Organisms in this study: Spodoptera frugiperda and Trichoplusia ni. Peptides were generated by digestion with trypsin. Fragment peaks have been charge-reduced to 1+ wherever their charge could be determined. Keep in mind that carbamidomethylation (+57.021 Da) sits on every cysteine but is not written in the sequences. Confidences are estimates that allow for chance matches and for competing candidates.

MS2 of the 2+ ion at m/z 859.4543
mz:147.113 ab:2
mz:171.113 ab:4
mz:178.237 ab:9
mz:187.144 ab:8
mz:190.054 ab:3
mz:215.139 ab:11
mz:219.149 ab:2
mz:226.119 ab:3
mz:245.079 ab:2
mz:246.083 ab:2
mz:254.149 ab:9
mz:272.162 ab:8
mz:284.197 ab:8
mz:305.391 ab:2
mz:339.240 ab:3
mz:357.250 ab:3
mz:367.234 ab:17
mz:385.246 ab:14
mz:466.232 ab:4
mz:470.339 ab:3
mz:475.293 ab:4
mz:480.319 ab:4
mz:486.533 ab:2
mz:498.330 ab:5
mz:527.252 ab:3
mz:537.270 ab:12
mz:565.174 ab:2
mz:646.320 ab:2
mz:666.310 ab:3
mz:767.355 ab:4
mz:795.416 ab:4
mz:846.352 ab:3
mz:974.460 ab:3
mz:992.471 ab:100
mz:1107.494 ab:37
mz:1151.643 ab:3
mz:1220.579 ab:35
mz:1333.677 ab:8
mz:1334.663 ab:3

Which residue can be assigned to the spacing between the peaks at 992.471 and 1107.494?
The interval measures 115.023 and matches aspartate (D), residue mass 115.027.

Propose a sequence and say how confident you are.
#1 IGLTLLDPQTEAFGDK, 99%

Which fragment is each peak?
147.113 [y1+], 171.113 [b2+], 187.144 [LT-CO internal], 215.139 [LT internal], 226.119 [PQ internal], 254.149 [GLT-H2O internal], 272.162 [GLT internal], 284.197 [b3+], 357.250 [a4+], 367.234 [b4-H2O+], 385.246 [b4+], 466.232 [y4+], 480.319 [b5-H2O+], 498.330 [b5+], 537.270 [y5+], 666.310 [y6+], 767.355 [y7+], 974.460 [y9-H2O+], 992.471 [y9+], 1107.494 [y10+], 1220.579 [y11+], 1333.677 [y12+]

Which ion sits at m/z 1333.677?
The annotation at m/z 1333.677 is y12+, which stands for the last 12 residues (LLDPQTEAFGDK), charge 1+.

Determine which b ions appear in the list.
b2, b3, b4 and b5.

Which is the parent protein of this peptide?
Neuralized-like protein 2 (LOC113504915, A0A7E5WR55, Trichoplusia ni), residues 62 to 77.

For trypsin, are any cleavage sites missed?
No, none.